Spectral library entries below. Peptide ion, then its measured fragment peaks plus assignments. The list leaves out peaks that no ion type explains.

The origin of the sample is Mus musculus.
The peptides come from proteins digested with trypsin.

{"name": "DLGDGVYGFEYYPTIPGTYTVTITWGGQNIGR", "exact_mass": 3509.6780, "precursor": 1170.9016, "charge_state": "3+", "peaks": {"136.076": [233, "imm. Y"], "155.081": [97, "int(PG)"], "175.119": [107, "y1"], "201.123": [94, "a2"], "232.140": [349, "y2"], "238.118": [154, "int(PGT-H2O)"], "256.129": [190, "int(PGT)"], "419.192": [142, "int(PGTY)"], "459.266": [120, "y4"], "520.242": [107, "int(PGTYT)"], "529.263": [92, "a6"], "557.257": [172, "b6"], "619.308": [91, "int(PGTYTV)"], "644.348": [322, "y6"], "684.337": [108, "y7-NH3"], "701.369": [932, "y7"], "887.448": [599, "y8"], "910.968": [150, "y17++"], "911.468": [223, "y17++ 13C"], "988.496": [999, "y9"], "1053.455": [95, "b10"], "1101.581": [285, "y10"], "1202.627": [599, "y11"], "1301.698": [145, "y12"], "1379.578": [166, "b12"], "1402.742": [144, "y13"], "1820.942": [148, "y17"], "1821.930": [189, "y17 13C"]}}
Match confidence: very strong, 99%

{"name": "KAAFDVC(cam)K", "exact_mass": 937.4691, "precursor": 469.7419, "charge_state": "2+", "peaks": {"120.081": [214, "imm. F"], "129.102": [999, "y1-H2O"], "130.087": [223, "y1-NH3"], "133.043": [100, "imm. C(cam)"], "147.113": [350, "y1"], "183.113": [79, "b2-NH3"], "307.143": [432, "y2"], "334.139": [76, "int(AFD)"], "405.177": [65, "int(AAFD)"], "406.213": [163, "y3"], "461.225": [126, "parent-NH3++"], "521.240": [90, "y4"], "533.272": [82, "b5"], "668.301": [124, "y5"], "739.342": [291, "y6"], "810.379": [431, "y7"]}}
Match confidence: very strong, 99%

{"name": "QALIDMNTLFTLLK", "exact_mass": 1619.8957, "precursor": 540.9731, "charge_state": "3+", "peaks": {"101.071": [166, "a1"], "104.053": [511, "imm. M"], "120.081": [856, "imm. F"], "129.102": [380, "y1-H2O"], "130.086": [270, "y1-NH3"], "147.113": [517, "y1"], "182.092": [181, "b2-H2O"], "187.143": [208, "y3++"], "260.196": [402, "y2"], "295.177": [163, "b3-H2O"], "313.186": [281, "b3"], "344.195": [547, "int(TLF-H2O)"], "362.205": [216, "int(TLF)"], "373.280": [208, "y3"], "474.327": [356, "y4"], "523.287": [490, "b5-H2O"], "621.398": [999, "y5"], "734.482": [486, "y6"], "835.521": [193, "y7"]}}
Match confidence: very strong, 99%

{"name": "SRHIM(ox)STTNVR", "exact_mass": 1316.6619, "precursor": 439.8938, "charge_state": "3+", "peaks": {"110.072": [277, "imm. H"], "175.119": [321, "y1"], "191.104": [109, "b3++"], "227.113": [81, "b2-NH3"], "244.139": [222, "b2"], "247.645": [204, "b4++"], "321.164": [421, "b5++"], "353.203": [66, "a3"], "355.673": [102, "b6-H2O++"], "364.172": [60, "b3-NH3"], "371.202": [61, "y3-NH3"], "381.199": [999, "b3"], "388.231": [179, "y3"], "418.561": [214, "parent-CH4SO+++"], "466.288": [97, "a4"], "489.279": [504, "y4"], "494.283": [340, "b4"], "590.325": [285, "y5"], "659.345": [81, "y6-H2O"], "677.358": [741, "y6"], "760.393": [260, "y7-CH4SO"], "824.388": [101, "y7"]}}
Match confidence: very strong, 99%